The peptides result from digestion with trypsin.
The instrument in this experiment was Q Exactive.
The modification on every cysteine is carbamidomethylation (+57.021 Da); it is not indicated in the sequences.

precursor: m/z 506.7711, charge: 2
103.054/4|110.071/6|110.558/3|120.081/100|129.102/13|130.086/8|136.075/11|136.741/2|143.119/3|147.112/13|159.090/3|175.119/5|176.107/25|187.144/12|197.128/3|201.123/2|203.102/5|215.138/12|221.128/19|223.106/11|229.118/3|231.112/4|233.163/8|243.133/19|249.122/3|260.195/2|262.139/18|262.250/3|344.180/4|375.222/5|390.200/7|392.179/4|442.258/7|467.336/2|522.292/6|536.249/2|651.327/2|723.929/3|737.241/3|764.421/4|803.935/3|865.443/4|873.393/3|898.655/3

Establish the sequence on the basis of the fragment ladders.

Since the precursor at m/z 506.7711 has charge 2+, its neutral mass is 1011.528 Da.

y series from the C-terminal end, starting value H2O + H+ (19.018):
y1 147.112: +128.094 = K
y2 262.139: +115.027 = D
y3 375.222: +113.083 = L/I
y4 522.292: +147.070 = F
y5 651.327: +129.035 = E
y6 764.421: +113.094 = L/I
Whole peptide (MH+) minus the last y ion: 248.11 = maybe F + T; order not shown

The steps fix [248.11]LEFLDK, where a mass stands for residues that they leave open. L stands for leucine or isoleucine, which have the same mass.

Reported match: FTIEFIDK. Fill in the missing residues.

248.11: FT, 248.116 by calculation
Calculated mass 1011.528 Da; observed 1011.528 Da.

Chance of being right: 99%
Fragment ions: 120.081 -> imm F, 129.102 -> y1-H2O, 130.086 -> y1-NH3, 147.112 -> y1, 187.144 -> internal TI-CO, 197.128 -> internal TI-H2O, 201.123 -> internal ID-CO, 215.138 -> internal TI, 221.128 -> a2, 229.118 -> internal ID, 231.112 -> b2-H2O, 243.133 -> internal IE, 249.122 -> b2, 262.139 -> y2, 344.180 -> internal TIE, 375.222 -> y3, 390.200 -> internal IEF, 522.292 -> y4, 651.327 -> y5, 764.421 -> y6